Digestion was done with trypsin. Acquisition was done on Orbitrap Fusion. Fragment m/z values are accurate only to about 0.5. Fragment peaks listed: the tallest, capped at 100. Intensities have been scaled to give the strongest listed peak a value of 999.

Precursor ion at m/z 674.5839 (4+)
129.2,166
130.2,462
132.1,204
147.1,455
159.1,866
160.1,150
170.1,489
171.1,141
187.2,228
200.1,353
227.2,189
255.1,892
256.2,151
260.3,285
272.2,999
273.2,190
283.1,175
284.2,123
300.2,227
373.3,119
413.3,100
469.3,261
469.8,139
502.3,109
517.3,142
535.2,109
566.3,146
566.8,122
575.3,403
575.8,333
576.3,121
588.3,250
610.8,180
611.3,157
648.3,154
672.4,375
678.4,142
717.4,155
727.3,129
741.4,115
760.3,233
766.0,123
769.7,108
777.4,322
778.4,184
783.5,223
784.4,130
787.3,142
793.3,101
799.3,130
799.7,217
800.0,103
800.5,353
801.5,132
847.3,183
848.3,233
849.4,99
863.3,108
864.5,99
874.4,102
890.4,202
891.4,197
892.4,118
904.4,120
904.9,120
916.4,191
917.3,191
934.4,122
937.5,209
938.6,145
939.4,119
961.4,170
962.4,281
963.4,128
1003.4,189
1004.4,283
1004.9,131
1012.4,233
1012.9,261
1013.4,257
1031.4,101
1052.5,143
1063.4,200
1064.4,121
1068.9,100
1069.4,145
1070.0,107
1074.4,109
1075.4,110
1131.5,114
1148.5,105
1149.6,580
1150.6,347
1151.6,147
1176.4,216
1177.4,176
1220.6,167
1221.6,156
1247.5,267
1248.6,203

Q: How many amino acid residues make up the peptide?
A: Length: 23 residues.

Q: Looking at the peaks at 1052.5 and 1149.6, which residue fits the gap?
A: Difference 97.1, in line with proline (P) (residue mass 97.1).

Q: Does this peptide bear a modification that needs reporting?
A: No, there is none to report.

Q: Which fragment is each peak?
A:
* 147.1 = y(1)+
* 260.3 = y(2)+
* 373.3 = y(3)+
* 502.3 = y(4)+
* 672.4 = y(6)+
* 800.5 = y(7)+
* 937.5 = y(8)+
* 1052.5 = y(9)+
* 1149.6 = y(10)+
* 575.3 = y(10)++
* 1220.6 = y(11)+
* 610.8 = y(11)++
* 1004.9 = y(17)++
* 300.2 = b(2)+
* 1012.9 = b(17)++
* 783.5 = y(7)-NH3+
* 1069.4 = b(9)-NH3+
* 272.2 = a(2)+
* 159.1 = imm W
* 784.4 = y(7)-NH3+ M+1
* 801.5 = y(7)+ M+1
* 938.6 = y(8)+ M+1
* 1150.6 = y(10)+ M+1
* 1221.6 = y(11)+ M+1

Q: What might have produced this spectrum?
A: WLTDNGFDHEFLAPDHQGIEIIK
Probability correct: 0.99

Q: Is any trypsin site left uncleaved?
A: The peptide contains none.

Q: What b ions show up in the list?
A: b2 and b17.

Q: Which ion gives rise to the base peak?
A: The signal at m/z 272.2 is annotated a(2)+: the first 2 residues (WL), charge 1+, minus CO.

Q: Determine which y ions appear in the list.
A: y1, y2, y3, y4, y6, y7, y8, y9, y10, y11 and y17.